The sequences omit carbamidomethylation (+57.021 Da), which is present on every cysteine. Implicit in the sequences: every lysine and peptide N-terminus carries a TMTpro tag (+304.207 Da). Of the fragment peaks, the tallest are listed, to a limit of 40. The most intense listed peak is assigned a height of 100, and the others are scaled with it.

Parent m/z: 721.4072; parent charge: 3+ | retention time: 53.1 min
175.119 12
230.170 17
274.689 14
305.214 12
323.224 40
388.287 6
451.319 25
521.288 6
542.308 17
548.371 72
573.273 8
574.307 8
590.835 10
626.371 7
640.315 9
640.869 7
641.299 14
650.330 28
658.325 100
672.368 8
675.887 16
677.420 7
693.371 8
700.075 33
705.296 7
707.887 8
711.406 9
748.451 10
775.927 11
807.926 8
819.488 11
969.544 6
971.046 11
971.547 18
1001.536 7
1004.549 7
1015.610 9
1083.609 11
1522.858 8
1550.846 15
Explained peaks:
451.32: y(1)
548.37: y(2)
274.69: y(2) 2+
677.42: y(3)
748.45: y(4)
819.49: y(5)
1015.61: y(7)
574.31: b(7) 2+
672.37: b(9) 2+
707.89: b(10) 2+
807.93: b(12) 2+
1001.54: b(6)-NH3
1083.61: b(7)-CH4SO
1550.85: b(12)-CH4SO
700.08: p-CH4SO 3+
305.21: cleaved tag
Matches:
- M(+15.99)LREPAEPVAAEPK (0.90)
Formula: C83[13C]14H162N20[15N]4O28S
Calculated mass: 2161.2062 Da
Precursor error: -3.0 ppm
Share of listed intensity explained: 40%
Bond coverage: 6 of 13
Organism: Homo sapiens

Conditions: Sample: Homo sapiens. Proteins were digested with trypsin. Precursors were fragmented using HCD; instrument: Orbitrap Exploris 480.